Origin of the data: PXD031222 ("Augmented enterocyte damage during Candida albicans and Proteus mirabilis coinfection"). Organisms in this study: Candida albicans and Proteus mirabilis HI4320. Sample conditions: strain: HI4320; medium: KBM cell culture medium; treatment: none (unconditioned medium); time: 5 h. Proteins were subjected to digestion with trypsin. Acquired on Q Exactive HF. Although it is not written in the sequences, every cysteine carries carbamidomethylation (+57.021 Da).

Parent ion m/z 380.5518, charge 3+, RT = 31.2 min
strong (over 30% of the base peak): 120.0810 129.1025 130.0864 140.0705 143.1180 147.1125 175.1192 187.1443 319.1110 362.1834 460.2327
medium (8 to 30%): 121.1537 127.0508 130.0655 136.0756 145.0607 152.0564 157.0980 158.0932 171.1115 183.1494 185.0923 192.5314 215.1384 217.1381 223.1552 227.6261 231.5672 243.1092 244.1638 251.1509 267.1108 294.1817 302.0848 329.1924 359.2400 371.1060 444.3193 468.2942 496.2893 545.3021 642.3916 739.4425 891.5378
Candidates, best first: {"GLETPLREPK": "firm"}
PTMs: none
Chemical formula: C50H86N14O16
Calculated monoisotopic mass: 1138.6346 Da
Precursor error: -0.9 ppm
Intensity explained: 30%
Cleavages seen: 5 of 9
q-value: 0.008
Protein match: GTP cyclohydrolase 1 (folE, B4ESX9)
Position in protein: 20-29
Precursor neutral mass: 1138.634 Da
Stretches of unproven order: G1-L2, E3-T4, L6-E8
Annotation: {"147.1125": "y1 +K", "244.1638": "y2 +P", "642.3916": "y5 +LRE", "739.4425": "y6 +P", "171.1115": "b2 +GL", "129.1025": "y1-18", "130.0864": "y1-17", "143.1180": "a2", "468.2942": "internal TPLR", "496.2893": "internal PLRE"}